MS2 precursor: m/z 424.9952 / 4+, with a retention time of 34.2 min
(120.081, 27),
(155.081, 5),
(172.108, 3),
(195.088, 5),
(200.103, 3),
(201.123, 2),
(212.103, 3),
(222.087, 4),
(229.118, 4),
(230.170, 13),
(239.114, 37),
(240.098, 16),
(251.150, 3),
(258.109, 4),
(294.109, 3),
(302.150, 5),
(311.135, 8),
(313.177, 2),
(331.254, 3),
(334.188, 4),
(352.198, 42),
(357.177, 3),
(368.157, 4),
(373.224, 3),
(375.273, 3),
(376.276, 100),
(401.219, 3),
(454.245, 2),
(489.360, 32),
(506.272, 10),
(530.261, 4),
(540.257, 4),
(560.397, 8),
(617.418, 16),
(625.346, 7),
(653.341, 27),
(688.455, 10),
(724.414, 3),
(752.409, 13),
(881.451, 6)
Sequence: THLPGFVEQAGALK(+229.16)
How sure: firm, 99%
Other possibilities: none in contention
PTMs: a TMT 6/10/11-plex tag on K14; Calculated monoisotopic mass: 1695.9511 Da; Precursor error: +0.4 ppm; Bond coverage: 11 of 13; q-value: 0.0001; Source protein: Peroxiredoxin-5, mitochondrial (Prdx5, P99029); Position in protein: 99-112; Observed mass: 1695.952 Da
Labelled peaks: 376.276 -> y1+ | 352.198 -> b3+ | 239.114 -> b2+ | 489.360 -> y2+ | 653.341 -> b6+ | 120.081 -> imm. F | 617.418 -> y4+ | 240.098 -> internal-EQ-H2O | 752.409 -> b7+ | 230.170 -> tag ion | 506.272 -> b5+ | 688.455 -> y5+ | 560.397 -> y3+ | 625.346 -> a6+ | 881.451 -> b8+ | 155.081 -> internal-PG | 302.150 -> internal-PGF | 258.109 -> internal-EQ | 229.118 -> internal-VE | 334.188 -> b3-H2O+ | 530.261 -> internal-PGFVE | 200.103 -> internal-QA | 401.219 -> internal-PGFV | 724.414 -> a7+ | 251.150 -> internal-HL | 357.177 -> internal-VEQ | 172.108 -> internal-QA-CO | 201.123 -> internal-VE-CO

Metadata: The sample derives from Mus musculus. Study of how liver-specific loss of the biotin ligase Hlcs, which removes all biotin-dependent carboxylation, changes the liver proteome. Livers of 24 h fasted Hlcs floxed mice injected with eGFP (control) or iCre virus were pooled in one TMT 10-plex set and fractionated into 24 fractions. Sample details: run type: fraction series; material: liver; genotype: Hlcs floxed; time: 24 h fasted; tmt mix: eGFP-injected control and iCre-injected Hlcs liver knockout; fraction: 1. Digestion protease: trypsin. Spectra were recorded on Orbitrap Fusion Lumos using HCD fragmentation.